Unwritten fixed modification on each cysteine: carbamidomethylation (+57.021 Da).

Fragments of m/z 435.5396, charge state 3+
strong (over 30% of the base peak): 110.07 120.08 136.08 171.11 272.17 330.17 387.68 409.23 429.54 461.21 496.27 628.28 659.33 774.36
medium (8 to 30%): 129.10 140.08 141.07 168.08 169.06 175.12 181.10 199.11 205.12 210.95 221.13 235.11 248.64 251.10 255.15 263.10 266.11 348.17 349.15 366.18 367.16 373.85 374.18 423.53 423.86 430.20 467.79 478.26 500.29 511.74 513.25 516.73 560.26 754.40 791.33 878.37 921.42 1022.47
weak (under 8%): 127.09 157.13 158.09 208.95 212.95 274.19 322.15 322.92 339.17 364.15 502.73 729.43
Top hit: QGPTFDYSHPR
P(correct): 0.99
Other contenders: none in contention
Modified residues: none; Molecular formula: C58H81N17O18; Monoisotopic mass: 1303.5945 Da; Neutral mass: 1303.597 Da; Residues the ladder does not order: Q1-G2
Ions assigned: 272.17 y2, 496.27 y4, 136.08 immonium Y, 774.36 y6, 659.33 y5, 628.28 b6-18, 120.08 immonium F, 409.23 y3, 461.21 y7^2, 429.54 prec-18^3, 171.11 internal-PT-28, 110.07 immonium H, 387.68 y6^2, 330.17 y5^2, 921.42 y7, 374.18 y9^3+i, 251.10 internal-YS, 511.74 y8^2, 175.12 y1, 373.85 y9^3, 168.08 b2-18, 199.11 internal-PT, 248.64 y4^2, 205.12 y3^2, 1022.47 y8, 263.10 internal-FD, 366.18 b4-18, 367.16 b4-17, 169.06 b2-17, 560.26 y9^2, 255.15 a3, 181.10 internal-PT-18, 266.11 b3-17, 878.37 b8-18, 513.25 b5-18, 235.11 internal-FD-28, 364.15 internal-TFD, 158.09 a2, 322.15 internal-SHP, 502.73 y8-18^2

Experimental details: organism=Homo sapiens. The peptide ions were fragmented by HCD.